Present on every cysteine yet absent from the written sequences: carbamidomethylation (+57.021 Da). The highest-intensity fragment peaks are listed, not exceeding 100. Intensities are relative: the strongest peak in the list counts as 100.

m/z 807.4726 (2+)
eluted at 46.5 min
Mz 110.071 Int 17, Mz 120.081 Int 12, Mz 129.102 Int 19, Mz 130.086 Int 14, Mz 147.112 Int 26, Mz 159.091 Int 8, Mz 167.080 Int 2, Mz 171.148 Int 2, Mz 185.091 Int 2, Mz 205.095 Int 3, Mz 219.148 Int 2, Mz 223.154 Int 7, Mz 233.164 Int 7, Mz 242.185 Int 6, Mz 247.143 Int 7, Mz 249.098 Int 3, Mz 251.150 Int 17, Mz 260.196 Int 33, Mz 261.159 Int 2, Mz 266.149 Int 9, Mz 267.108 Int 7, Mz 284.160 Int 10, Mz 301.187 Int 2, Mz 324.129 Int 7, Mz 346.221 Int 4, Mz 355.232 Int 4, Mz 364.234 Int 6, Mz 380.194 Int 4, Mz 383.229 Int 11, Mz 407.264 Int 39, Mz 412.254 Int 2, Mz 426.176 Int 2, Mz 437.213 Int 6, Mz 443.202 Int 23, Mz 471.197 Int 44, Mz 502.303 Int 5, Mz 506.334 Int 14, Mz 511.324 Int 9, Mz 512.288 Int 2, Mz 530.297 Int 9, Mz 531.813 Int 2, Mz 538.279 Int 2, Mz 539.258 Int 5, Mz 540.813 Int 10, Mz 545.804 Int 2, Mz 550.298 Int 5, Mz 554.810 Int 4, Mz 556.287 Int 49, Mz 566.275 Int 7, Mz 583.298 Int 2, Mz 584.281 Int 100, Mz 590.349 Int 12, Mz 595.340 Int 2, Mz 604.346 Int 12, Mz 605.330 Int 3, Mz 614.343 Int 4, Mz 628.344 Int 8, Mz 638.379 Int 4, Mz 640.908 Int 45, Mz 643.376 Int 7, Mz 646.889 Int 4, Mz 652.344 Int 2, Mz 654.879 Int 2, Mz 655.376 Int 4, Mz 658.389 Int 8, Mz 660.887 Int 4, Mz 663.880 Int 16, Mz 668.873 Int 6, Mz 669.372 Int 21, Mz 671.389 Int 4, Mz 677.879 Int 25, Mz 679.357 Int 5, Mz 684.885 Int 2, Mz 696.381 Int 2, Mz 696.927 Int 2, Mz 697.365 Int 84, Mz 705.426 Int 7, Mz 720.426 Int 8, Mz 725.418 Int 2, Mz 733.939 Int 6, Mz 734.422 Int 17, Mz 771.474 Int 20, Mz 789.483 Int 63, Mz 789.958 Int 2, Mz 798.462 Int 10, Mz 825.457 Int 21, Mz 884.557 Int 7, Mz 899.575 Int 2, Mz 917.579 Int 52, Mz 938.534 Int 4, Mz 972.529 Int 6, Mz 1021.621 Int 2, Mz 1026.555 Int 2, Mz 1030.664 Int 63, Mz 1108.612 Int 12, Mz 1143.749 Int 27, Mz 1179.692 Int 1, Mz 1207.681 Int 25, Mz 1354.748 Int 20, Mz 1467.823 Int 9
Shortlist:
* FGQ[Deamidated]HLIKPSVVFLK - very strong, 99%
Formula: C79H124N18O18; Intensity explained: 86%; Source protein: Bis(5'-adenosyl)-triphosphatase (FHIT, P49789); Position in protein: 5-18; Residues the ladder does not order: P8-V10
Fragment annotation:
147.112	y1+
260.196	y2+
407.264	y3+
506.334	y4+
789.483	y7+
917.579	y8+
1030.664	y9+
1143.749	y10+
640.908	y11++
705.426	y12++
733.939	y13++
205.095	b2+
471.197	b4+
584.281	b5+
697.365	b6+
825.457	b7+
1108.612	b10+
554.810	b10++
1207.681	b11+
604.346	b11++
1354.748	b12+
677.879	b12++
1467.823	b13+
734.422	b13++
129.102	y1-H2O+
130.086	y1-NH3+
242.185	y2-H2O+
771.474	y7-H2O+
899.575	y8-H2O+
566.275	b5-H2O+
679.357	b6-H2O+
545.804	b10-H2O++
595.340	b11-H2O++
668.873	b12-H2O++
725.418	b13-H2O++
443.202	a4+
556.287	a5+
669.372	a6+
1179.692	a11+
798.462	precursor-H2O++
167.080	int. PS-H2O
185.091	int. PS
219.148	int. VF-CO
223.154	int. HL-CO
233.164	int. FL-CO
247.143	int. VF
251.150	int. HL
261.159	int. FL
266.149	int. PSV-H2O
267.108	int. Q[Deamidated]H
284.160	int. PSV
324.129	int. GQ[Deamidated]H
364.234	int. HLI
380.194	int. Q[Deamidated]HL
383.229	int. PSVV
412.254	int. KPSV
437.213	int. GQ[Deamidated]HL
530.297	int. PSVVF
643.376	int. PSVVFL
110.071	immonium H
120.081	immonium F

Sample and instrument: The sample was sourced from Homo sapiens. Proteins were proteolysed with trypsin. How were the ions fragmented? By HCD.